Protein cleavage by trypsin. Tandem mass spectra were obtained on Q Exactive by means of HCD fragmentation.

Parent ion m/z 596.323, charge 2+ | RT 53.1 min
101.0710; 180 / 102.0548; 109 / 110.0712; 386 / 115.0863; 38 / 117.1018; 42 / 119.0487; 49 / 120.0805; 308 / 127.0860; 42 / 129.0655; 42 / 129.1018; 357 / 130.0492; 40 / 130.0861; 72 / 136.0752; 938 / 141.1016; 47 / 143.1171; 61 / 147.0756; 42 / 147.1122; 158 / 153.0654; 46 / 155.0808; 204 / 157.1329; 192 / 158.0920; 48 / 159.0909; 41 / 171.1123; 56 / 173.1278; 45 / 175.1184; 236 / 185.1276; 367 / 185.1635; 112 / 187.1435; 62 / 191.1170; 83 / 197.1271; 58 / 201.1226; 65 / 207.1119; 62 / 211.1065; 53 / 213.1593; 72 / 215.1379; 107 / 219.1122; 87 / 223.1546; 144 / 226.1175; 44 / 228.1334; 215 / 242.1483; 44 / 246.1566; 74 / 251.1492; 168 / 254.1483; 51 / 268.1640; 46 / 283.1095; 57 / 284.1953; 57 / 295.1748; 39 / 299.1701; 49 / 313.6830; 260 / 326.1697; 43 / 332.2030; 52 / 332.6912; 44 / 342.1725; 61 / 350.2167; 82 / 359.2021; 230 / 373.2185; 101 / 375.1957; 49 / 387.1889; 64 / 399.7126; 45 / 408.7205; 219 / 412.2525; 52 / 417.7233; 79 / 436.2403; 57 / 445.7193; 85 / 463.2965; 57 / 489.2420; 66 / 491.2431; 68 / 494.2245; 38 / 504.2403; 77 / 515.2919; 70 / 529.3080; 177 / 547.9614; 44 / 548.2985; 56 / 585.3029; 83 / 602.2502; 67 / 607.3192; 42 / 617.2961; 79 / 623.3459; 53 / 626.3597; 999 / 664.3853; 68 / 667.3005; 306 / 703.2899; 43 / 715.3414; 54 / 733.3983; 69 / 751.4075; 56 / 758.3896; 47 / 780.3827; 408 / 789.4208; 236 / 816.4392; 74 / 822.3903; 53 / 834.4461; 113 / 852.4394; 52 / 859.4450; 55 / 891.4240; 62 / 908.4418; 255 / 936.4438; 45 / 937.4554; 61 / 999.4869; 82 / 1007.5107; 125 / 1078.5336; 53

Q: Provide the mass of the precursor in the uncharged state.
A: First m/z − 1.00728, then × 2: 1190.631 Da.

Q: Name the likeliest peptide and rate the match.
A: LAVQIYEEAR
How sure: high, 99%

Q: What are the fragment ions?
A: 101.0710 (immonium Q), 102.0548 (immonium E), 136.0752 (immonium Y), 157.1329 (a2), 158.0920 (y1-NH3), 175.1184 (y1), 185.1276 (b2), 246.1566 (y2), 284.1953 (b3), 299.1701 (AVQ internal), 375.1957 (y3), 412.2525 (b4), 445.7193 (y7-H2O++), 504.2403 (y4), 667.3005 (y5), 780.3827 (y6), 891.4240 (y7-NH3), 908.4418 (y7), 1007.5107 (y8)

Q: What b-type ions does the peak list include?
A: b2, b3 and b4.

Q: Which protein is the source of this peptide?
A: ATP-dependent RNA helicase DDX3X (DDX3X, O00571), residues 278 to 287; the same sequence is also encoded elsewhere (other genes: 1).

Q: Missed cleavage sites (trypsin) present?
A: No missed sites.